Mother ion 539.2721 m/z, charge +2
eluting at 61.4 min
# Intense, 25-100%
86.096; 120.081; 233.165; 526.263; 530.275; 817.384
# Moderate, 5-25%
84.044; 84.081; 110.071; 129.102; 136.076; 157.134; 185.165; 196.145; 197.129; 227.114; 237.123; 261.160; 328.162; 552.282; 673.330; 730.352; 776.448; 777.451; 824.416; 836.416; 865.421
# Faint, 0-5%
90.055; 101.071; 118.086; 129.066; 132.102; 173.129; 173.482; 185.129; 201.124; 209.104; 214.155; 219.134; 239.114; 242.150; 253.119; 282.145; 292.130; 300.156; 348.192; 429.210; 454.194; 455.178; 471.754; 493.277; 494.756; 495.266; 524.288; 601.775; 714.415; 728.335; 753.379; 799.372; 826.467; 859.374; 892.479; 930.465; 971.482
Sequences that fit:
#1 FLSGFPTTHA 0.99
Modifications: none
Molecular formula: C51H72N12O14
Precursor error: +0.5 ppm
Bond coverage: 9 of 9
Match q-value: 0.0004
From protein: Collagen alpha-3(VI) chain (COL6A3, P12111)
Location: 16-25
Fragment matches:
- imm(L/I), 86.096
- y(1), 90.055
- imm(H), 110.071
- imm(F), 120.081
- int LS-CO, 173.129
- int LS, 201.124
- y(2)-H2O, 209.104
- y(2), 227.114
- a(2), 233.165
- int TH, 239.114
- b(2), 261.160
- int PTT-H2O, 282.145
- int SGF, 292.130
- int PTT, 300.156
- y(3), 328.162
- b(3), 348.192
- y(4), 429.210
- a(5), 524.288
- y(5), 526.263
- b(5), 552.282
- y(6), 673.330
- y(7), 730.352
- y(8)-H2O, 799.372
- y(8), 817.384
- y(9), 930.465

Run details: Sample organism: Homo sapiens. Recorded for this sample: run type: fraction series; strain: SK-N-MC expressing HLA-A*02:01; material: cells; health: Ewing sarcoma; treatment: interferon gamma; dose: 100 IU/mL; time: 24 h; extract: HLA class I peptides (bb7.2 immunoprecipitation); fraction: 10. These peptides were analyzed without prior protease digestion. The fragmentation method was HCD, and the measurements were made on Orbitrap Fusion.